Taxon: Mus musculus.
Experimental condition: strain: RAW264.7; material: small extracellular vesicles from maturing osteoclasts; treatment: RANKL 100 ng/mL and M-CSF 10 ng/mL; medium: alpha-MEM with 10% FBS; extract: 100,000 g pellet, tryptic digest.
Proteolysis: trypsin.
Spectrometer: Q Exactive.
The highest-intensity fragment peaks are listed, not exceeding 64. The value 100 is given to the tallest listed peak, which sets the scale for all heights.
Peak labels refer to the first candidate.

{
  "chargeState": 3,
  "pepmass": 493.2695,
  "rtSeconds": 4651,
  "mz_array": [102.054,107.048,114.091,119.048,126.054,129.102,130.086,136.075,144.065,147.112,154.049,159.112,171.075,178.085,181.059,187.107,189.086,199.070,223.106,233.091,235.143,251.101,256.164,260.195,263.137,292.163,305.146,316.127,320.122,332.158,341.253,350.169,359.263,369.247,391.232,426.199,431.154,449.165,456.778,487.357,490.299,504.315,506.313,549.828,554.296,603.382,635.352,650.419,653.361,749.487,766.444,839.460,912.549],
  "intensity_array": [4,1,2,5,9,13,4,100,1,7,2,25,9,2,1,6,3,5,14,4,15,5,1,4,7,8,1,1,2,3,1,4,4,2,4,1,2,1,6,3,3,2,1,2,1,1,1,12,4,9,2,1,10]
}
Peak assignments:
- y1 +K, 147.112
- y2 +L, 260.195
- y3 +V, 359.263
- y4 +K, 487.357
- y5 +Y, 650.419
- y6 +V, 749.487
- y7 +Y, 912.549
- y7(2+), 456.778
- y8(2+) +V, 506.313
- y9(2+) +S, 549.828
- y1-H2O, 129.102
- y1-NH3, 130.086
- y3-H2O, 341.253
- b2-H2O, 199.070
- b4-H2O, 449.165
- a1, 102.054
- a2, 189.086
- int SV-CO, 159.112
- int SV, 187.107
- int SY-CO, 223.106
- int SY-H2O, 233.091
- int VY-CO, 235.143
- int SY, 251.101
- int VY, 263.137
- int YK, 292.163
- int YSV-H2O, 332.158
- int YSV, 350.169
- int VYK, 391.232
- int YVY, 426.199
- int VYKV, 490.299
- int YKVL, 504.315
- int YVYK, 554.296
- imm Y, 136.075
Proposed peptides:
#1 ESYSVYVYKVLK - 99%
Precursor mass error: +0.2 ppm
Observed mass: 1476.787 Da